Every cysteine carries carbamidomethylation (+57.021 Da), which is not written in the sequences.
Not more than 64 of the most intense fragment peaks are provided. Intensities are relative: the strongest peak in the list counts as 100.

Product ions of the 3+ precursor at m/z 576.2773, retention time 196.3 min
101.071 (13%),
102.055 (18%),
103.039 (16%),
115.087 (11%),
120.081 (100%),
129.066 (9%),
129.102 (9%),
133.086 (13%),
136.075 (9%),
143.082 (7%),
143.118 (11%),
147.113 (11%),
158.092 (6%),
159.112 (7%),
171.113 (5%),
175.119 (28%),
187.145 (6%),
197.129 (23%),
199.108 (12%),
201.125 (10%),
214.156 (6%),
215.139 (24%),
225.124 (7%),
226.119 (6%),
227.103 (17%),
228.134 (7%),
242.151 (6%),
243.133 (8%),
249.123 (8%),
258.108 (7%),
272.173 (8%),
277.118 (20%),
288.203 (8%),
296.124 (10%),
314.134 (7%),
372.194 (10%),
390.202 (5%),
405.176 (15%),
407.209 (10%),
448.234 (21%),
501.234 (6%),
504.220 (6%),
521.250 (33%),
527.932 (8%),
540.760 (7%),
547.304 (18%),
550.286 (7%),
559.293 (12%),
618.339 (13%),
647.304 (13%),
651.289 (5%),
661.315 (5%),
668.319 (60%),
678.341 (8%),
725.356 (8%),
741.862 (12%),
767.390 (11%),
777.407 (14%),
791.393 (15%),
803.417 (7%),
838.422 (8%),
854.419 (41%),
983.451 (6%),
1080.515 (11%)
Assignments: 120.081 is imm(F); 668.319 is y5; 854.419 is y7; 521.250 is y4; 175.119 is y1; 215.139 is a2; 277.118 is int(FE); 102.055 is a1; 227.103 is int(PE); 405.176 is int(FEQ); 647.304 is b5; 101.071 is imm(Q); 199.108 is int(PE-CO); 767.390 is y6; 1080.515 is y9; 296.124 is int(PES-H2O); 407.209 is y3; 372.194 is b3-H2O; 243.133 is b2; 249.123 is int(FE-CO); 540.760 is y9++; 314.134 is int(PES); 258.108 is int(EQ); 225.124 is b2-H2O; 226.119 is int(QP); 501.234 is b4-H2O; 504.220 is y4-NH3; 158.092 is y1-NH3; 390.202 is b3; 651.289 is y5-NH3
Interpretation: EIFEQPESVFNTMR (0.99)
PTMs: none
Theoretical neutral mass: 1725.8032 Da
Precursor mass error: +4.0 ppm
Matched intensity: 60%
Cleavages seen: 9 of 13
Species: Homo sapiens
Measured neutral mass: 1725.810 Da
Residues whose order the peaks leave open: E1-I2, E4-Q5, P6-E7, T12-M13

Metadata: The sample under study is from Homo sapiens. Experimental condition: material: cell line; strain: IOSE7675. Enzyme: trypsin. The technique used to fragment the peptides was HCD.